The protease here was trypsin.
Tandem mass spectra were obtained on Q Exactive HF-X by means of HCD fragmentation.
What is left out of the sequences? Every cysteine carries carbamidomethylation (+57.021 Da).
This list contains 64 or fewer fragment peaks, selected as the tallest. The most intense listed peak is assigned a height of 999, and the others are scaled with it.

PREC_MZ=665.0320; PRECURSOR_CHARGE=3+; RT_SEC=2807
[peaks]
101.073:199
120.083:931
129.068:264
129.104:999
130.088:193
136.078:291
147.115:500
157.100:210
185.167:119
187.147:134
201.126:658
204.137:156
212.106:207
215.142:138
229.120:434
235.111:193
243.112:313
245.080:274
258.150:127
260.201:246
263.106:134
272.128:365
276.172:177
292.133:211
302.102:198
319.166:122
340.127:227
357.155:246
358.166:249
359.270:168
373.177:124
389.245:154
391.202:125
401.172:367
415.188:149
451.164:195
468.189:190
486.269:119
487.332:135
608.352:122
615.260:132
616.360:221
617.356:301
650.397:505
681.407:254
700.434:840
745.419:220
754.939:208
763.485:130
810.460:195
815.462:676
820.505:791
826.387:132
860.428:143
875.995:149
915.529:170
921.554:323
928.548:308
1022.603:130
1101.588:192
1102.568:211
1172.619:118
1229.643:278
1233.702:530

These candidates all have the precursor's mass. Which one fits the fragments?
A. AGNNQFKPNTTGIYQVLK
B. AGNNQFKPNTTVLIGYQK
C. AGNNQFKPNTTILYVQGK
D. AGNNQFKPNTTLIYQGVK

Answer: A
Matched fragment ions of the b and y series: 16 for A, 12 for B, 12 for C and 11 for D.

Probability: 99%
Annotated peaks:
  147.115 y1
  260.201 y2
  359.270 y3
  487.332 y4
  650.397 y5
  763.485 y6
  820.505 y7
  921.554 y8
  1022.603 y9
  1233.702 y11
  617.356 y11^2+
  681.407 y12^2+
  754.939 y13^2+
  875.995 y15^2+
  129.068 b2
  243.112 b3
  357.155 b4
  129.104 y1-H2O
  130.088 y1-NH3
  608.352 y11-H2O^2+
  810.460 y14-NH3^2+
  340.127 b4-NH3
  468.189 b5-NH3
  615.260 b6-NH3
  101.073 a2
  212.106 internal PN
  292.133 internal YQ
  391.202 internal YQV
  120.083 F immonium
  136.078 Y immonium
Probably mixed in: VGDEIDPTLIEK (2+), giving b2 157.100, b3 272.128, y3 389.245, b4 401.172, y6 700.434, y7 815.462, y8 928.548, y10 1172.619, y11 1229.643